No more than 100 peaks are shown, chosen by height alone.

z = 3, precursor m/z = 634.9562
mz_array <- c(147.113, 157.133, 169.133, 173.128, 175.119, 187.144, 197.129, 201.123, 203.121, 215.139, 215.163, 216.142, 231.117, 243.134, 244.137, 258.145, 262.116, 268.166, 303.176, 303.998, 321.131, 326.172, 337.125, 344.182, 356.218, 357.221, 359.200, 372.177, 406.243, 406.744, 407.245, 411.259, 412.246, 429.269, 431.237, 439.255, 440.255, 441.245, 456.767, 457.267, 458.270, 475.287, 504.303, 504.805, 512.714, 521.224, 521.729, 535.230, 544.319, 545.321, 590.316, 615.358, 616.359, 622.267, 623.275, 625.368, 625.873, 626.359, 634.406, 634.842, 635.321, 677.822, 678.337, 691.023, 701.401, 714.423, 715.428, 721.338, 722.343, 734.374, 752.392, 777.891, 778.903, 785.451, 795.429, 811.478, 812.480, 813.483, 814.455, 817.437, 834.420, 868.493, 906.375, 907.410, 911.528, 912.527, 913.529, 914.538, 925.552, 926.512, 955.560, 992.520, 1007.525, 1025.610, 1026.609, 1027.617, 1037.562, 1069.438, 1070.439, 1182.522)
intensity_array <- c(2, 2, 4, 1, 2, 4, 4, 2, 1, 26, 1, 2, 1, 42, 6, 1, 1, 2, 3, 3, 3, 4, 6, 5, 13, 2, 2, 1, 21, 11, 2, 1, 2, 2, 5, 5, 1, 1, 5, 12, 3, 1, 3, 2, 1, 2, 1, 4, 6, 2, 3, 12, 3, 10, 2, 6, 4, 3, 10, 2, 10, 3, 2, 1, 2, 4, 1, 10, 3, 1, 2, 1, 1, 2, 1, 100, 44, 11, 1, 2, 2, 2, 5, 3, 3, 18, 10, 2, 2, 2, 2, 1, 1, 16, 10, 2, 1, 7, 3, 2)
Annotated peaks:
147.11 → y_1 +K
535.23 → y_5
622.27 → y_6 +S
721.34 → y_7 +V
834.42 → y_8 +L
906.38 → b_8
1069.44 → b_9 +Y
1182.52 → b_10 +L
907.41 → y_16-H2O^2
623.28 → y_6 13C
722.34 → y_7 13C
1070.44 → b_9 13C
Best hit: ASFSHDFNYLVSGSEDK
Assignment confidence: 0.90
Precursor mass error: +1.9 ppm; Matched intensity: 9%; Protein: WD repeat-containing protein 44 (WDR44, Q9XSC3); Protein's organism: Bos taurus; Stretches of unproven order: A1-N8, G13-D16

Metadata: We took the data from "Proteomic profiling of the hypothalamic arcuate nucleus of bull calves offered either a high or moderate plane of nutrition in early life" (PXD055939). Organism of origin: Bos taurus. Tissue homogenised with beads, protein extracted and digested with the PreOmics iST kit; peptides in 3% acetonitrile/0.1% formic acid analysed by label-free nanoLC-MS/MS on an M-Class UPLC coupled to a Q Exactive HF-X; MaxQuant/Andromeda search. Experimental condition: material: hypothalamic arcuate nucleus. The proteins had been digested by trypsin. How were the ions fragmented? By HCD.